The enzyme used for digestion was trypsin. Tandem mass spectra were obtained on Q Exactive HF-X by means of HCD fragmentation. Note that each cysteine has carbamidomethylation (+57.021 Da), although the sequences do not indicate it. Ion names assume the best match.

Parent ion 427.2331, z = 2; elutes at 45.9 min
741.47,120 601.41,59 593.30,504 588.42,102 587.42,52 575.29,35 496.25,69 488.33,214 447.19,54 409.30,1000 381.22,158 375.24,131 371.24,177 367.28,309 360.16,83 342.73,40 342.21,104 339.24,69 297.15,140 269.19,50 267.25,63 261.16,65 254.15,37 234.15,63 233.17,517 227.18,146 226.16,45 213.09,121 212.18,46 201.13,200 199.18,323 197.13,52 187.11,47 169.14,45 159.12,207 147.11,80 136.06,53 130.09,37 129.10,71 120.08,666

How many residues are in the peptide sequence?
The peptide has 7 residues.

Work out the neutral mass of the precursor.
Subtract 1.00728 from the m/z and multiply the result by 2: 852.452 Da.

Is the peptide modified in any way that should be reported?
None to report.

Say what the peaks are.
y1 = 147.11, y2 = 234.15, y3 = 381.22, y4 = 496.25, y5 = 593.30, y5 2+ = 297.15, b2 = 261.16, y1-H2O = 129.10, y1-NH3 = 130.09, y5-H2O = 575.29, a2 = 233.17, int PDF = 360.16, int PDFS = 447.19, immonium F = 120.08

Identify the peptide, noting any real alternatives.
FLPDFSK
Confidence in the match: confident